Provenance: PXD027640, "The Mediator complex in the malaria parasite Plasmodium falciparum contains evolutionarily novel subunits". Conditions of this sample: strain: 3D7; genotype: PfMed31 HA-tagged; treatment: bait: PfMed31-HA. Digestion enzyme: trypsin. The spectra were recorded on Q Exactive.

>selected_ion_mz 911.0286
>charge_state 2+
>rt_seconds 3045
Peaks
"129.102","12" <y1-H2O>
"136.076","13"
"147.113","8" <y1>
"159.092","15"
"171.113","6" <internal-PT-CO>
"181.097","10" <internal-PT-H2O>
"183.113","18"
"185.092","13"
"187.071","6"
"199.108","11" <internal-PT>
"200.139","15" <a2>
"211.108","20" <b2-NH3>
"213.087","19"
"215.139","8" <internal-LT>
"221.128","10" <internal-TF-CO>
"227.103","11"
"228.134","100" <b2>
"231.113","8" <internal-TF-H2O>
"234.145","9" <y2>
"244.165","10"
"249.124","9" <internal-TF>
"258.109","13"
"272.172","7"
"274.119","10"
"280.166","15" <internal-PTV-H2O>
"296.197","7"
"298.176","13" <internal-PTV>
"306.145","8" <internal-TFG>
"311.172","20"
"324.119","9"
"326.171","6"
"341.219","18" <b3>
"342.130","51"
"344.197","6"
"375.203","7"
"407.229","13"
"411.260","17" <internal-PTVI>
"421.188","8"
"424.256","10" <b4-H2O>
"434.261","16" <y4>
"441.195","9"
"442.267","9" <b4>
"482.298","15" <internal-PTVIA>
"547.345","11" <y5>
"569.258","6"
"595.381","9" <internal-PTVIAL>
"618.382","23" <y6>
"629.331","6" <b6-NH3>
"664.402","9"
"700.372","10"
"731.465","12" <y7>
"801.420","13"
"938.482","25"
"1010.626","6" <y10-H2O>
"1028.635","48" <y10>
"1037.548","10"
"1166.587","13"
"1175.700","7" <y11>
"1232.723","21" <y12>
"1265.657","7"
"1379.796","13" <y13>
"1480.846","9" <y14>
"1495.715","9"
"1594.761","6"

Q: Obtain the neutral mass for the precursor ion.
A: Multiplying (m/z − 1.00728) by 2 gives a neutral mass of 1820.043 Da.

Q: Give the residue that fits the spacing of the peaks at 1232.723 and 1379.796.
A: Here the gap is 147.073, a match for phenylalanine (F) with its residue mass of 147.068.

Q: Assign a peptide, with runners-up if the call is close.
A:
- LNLTFGFPTVIALSLSK [0.99]

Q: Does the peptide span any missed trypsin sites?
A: Zero missed sites.

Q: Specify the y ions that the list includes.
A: y1, y2, y4, y5, y6, y7, y10, y11, y12, y13 and y14.

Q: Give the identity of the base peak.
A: The signal at m/z 228.134 is annotated b2: the first 2 residues (LN), charge 1+.

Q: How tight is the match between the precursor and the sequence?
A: The theoretical m/z is 911.0297, which gives an error of -1.2 ppm.